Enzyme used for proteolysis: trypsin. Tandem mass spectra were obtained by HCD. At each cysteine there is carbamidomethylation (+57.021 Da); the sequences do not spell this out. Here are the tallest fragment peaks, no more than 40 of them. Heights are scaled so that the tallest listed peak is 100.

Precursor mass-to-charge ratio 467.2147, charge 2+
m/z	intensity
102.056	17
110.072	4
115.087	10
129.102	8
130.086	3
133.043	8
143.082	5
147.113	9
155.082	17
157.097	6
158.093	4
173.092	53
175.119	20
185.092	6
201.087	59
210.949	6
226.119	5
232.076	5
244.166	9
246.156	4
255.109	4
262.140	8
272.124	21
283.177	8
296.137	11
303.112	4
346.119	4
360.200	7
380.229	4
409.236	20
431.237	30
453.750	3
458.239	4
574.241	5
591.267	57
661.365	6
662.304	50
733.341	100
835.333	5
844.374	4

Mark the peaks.
115.087,internal AA-CO
133.043,C(cam) immonium
143.082,internal AA
158.093,y1-NH3
173.092,a2
175.119,y1
201.087,b2
232.076,internal AC
246.156,y2
272.124,b3
296.137,y5 2+
303.112,internal AAC
346.119,internal CAN
360.200,y3
431.237,y4
574.241,y5-NH3
591.267,y5
662.304,y6
733.341,y7

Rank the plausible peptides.
1. AQ[+0.9840]AACANAR (confident)